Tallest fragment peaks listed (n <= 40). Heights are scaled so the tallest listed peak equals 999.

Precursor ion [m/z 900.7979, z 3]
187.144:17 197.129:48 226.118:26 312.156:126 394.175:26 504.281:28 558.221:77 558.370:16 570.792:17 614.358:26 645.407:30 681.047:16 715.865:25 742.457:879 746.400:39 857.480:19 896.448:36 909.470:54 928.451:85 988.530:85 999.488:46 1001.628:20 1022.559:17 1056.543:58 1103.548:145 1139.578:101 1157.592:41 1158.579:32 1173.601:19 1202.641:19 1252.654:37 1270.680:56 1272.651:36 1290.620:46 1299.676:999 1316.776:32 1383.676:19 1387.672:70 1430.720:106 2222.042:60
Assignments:
558.37: y5+
645.41: y6+ +S
742.46: y7+ +P
857.48: y8+ +D
988.53: y9+ +M
1103.55: y10+ +D
1202.64: y11+ +V
1299.68: y12+ +P
1430.72: y13+ +M
715.87: y13++
896.45: y16++ +FTI
504.28: b4+
746.40: b6+ +LE
909.47: b7+ +Y
1056.54: b8+ +F
1157.59: b9+ +T
1270.68: b10+ +I
1139.58: b9-H2O+
570.79: b9-NH3++
1252.65: b10-H2O+
1383.68: b11-H2O+
197.13: int(PV)
312.16: int(PVD)
558.22: int(PVDMD)
Potential peptides:
- IDKFLEYFTIMPVDMDPSGVVRK (99%)
Mods: none
Formula: C124H194N28O35S2
Precursor mass error: +0.6 ppm
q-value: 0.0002
From protein: DUF1512 domain-containing protein (NVIE_007830, A0A060HP75)
Taxon: Nitrososphaera viennensis
Residues the ladder does not order: I1-F4, L5-E6, G19-K23

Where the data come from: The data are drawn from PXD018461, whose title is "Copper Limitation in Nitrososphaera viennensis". Sampled organism(s): Nitrososphaera viennensis EN76. Experimental condition: strain: EN76; material: cells; treatment: copper limitation (TETA chelator); time: 13 days; extract: TRIzol protein extract. Digestion was done with trypsin. Mass spectrometer: Q Exactive Plus. Note that fragments of known charge are reported as if singly charged.